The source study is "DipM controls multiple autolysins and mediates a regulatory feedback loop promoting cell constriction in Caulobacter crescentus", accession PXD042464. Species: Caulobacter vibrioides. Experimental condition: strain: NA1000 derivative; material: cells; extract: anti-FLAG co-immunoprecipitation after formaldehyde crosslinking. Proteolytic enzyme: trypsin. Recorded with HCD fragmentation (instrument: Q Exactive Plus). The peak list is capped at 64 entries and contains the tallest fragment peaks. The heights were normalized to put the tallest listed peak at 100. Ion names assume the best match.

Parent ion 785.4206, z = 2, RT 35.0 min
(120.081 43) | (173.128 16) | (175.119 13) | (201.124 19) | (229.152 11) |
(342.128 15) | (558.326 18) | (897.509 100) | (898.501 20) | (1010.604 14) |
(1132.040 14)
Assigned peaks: 558.326 is y5; 897.509 is y8 +PEL; 1010.604 is y9 +L; 201.124 is b2 +SI; 173.128 is a2
Leading candidate: SIEETLPELPDAKK
Match confidence: 0.90
Also possible: -
Calculated mass: 1568.8298 Da
Explained intensity: 59%
Bonds covered: 4 of 13
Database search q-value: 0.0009
Protein: Aspartyl/glutamyl-tRNA(Asn/Gln) amidotransferase subunit B (gatB, Q9A5L1)
Organism: Caulobacter vibrioides